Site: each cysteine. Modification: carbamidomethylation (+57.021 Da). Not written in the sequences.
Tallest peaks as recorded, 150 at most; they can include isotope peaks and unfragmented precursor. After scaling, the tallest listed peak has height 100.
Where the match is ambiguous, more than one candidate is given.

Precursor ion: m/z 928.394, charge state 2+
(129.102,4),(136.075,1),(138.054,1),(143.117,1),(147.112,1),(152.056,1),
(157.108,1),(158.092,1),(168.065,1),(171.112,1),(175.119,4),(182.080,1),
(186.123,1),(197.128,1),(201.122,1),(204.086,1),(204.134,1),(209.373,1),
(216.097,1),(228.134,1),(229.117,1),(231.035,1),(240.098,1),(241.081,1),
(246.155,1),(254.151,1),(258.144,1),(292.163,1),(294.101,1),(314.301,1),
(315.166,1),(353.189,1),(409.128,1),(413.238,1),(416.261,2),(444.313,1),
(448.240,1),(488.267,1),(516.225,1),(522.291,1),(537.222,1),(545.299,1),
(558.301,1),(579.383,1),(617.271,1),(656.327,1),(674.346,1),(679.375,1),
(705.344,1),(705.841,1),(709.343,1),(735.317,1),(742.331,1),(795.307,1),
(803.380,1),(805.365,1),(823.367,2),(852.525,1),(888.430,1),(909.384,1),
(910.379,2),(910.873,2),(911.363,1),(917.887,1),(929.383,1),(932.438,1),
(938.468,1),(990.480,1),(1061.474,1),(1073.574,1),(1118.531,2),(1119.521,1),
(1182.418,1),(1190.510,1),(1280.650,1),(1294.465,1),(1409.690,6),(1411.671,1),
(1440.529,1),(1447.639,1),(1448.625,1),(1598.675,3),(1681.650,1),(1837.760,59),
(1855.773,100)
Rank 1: QEEKEEEEEEEAVAR with a sodium ion in place of a proton (+21.982 Da) (unlocalised), probability 40%
Observed mass: 1854.773 Da
Ions assigned: 157.108 y1-H2O, 158.092 y1-NH3, 175.119 y1, 240.098 b2-H2O, 241.081 b2-NH3, 246.155 y2, 409.128 b3, 416.261 y4, 537.222 b4, 545.299 y5, 656.327 y6-H2O, 674.346 y6, 795.307 b6, 803.380 y7, 932.438 y8, 1061.474 y9, 1182.418 b9, 1190.510 y10, 1294.465 b10-NH3, 1440.529 b11, 1447.639 y12, 1598.675 y13, 1681.650 b14, 1855.773 parent

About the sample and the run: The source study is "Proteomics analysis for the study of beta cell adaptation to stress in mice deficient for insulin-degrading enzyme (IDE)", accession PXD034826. Organism(s): Mus musculus. Conditions of this sample: strain: NOD; material: pancreatic islets. Digestion: trypsin. Acquisition instrument: timsTOF. Multiply charged fragments may be listed at their singly charged m/z, since the data were charge-deconvoluted.